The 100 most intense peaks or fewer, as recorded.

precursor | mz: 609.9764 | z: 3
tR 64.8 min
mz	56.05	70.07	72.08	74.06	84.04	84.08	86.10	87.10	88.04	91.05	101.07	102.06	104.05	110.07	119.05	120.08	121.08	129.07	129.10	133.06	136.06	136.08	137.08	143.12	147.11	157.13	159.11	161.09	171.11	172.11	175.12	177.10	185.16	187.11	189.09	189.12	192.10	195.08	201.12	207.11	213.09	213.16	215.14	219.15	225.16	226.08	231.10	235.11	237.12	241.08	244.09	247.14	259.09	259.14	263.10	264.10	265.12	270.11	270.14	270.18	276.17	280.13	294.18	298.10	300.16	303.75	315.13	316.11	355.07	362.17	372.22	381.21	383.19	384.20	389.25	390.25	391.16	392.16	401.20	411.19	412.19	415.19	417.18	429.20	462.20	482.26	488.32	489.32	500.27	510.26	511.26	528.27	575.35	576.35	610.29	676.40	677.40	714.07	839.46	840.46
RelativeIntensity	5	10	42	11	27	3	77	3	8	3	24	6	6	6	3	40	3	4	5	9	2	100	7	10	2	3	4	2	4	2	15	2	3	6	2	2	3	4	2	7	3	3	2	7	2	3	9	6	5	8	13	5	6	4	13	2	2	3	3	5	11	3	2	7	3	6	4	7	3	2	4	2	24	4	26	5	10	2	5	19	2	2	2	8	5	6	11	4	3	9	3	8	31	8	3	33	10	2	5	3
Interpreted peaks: 175.12 y1 | 276.17 y2 | 389.25 y3 | 488.32 y4 | 575.35 y5 | 676.40 y6 | 839.46 y7 | 259.09 b2 | 316.11 b3 | 429.20 b4 | 528.27 b5 | 259.14 y2-17 | 372.22 y3-17 | 241.08 b2-18 | 298.10 b3-18 | 411.19 b4-18 | 510.26 b5-18 | 102.06 a1 | 231.10 a2 | 401.20 a4 | 500.27 a5 | 143.12 internal GL-28 | 159.11 internal SV-28 | 161.09 internal TS-28 | 171.11 internal GL | 185.16 internal LV-28 | 187.11 internal SV | 189.09 internal TS | 207.11 internal AY-28 | 213.16 internal LV | 215.14 internal LT | 219.15 internal VF-28 | 235.11 internal AY | 237.12 internal YT-28 | 244.09 internal DQ | 247.14 internal VF | 263.10 internal FD | 265.12 internal YT | 270.18 internal GLV | 300.16 internal EGL | 315.13 internal DQA | 362.17 internal VFD | 391.16 internal FDQ | 462.20 internal FDQA | 72.08 imm. V | 74.06 imm. T | 84.04 imm. E-18 | 86.10 imm. L/I | 88.04 imm. D | 101.07 imm. Q | 120.08 imm. F | 136.08 imm. Y | 87.10 imm. L/I iso1 | 121.08 imm. F iso1 | 137.08 imm. Y iso1 | 264.10 internal FD iso1 | 390.25 y3 iso1 | 392.16 internal FDQ iso1 | 412.19 b4-18 iso1 | 489.32 y4 iso1 | 511.26 b5-18 iso1 | 576.35 y5 iso1 | 677.40 y6 iso1 | 840.46 y7 iso1
Proposed peptides:
- EEGLVFDQAYTSVLTR (prob. 99%)
Calculated monoisotopic mass: 1826.9050 Da; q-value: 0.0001; Organism: Fructobacillus tropaeoli; Residues whose order the peaks leave open: F6-A9

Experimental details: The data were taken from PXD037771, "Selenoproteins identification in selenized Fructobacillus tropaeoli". The sample material stems from Fructobacillus tropaeoli. Digested with trypsin. Tandem mass spectra were obtained on Q Exactive HF by means of HCD fragmentation.